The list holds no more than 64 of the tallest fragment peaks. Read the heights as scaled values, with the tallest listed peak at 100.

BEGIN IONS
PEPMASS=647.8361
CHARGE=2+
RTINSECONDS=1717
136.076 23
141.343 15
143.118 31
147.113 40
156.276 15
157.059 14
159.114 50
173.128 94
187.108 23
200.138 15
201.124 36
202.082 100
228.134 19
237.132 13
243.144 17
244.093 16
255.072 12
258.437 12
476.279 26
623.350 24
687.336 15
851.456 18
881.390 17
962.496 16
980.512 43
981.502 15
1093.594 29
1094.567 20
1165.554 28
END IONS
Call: SNIEDIFSNKK [very high, 99%]
Elemental formula: C56H91N15O20; Monoisotopic mass: 1293.6565 Da; Error: +0.9 ppm; Backbone bonds with an ion: 6 of 10; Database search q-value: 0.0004
Peak identities:
y1+ +K	147.11
y4+ +SNK	476.28
y5+ +F	623.35
y7+ +DI	851.46
y8+ +E	980.51
y9+ +I	1093.59
b2+ +SN	202.08
y8-H2O+	962.50

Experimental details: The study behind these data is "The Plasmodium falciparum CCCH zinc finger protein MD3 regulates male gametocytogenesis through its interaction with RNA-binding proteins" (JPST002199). The enzyme used for digestion was trypsin. Ion dissociation was performed by HCD.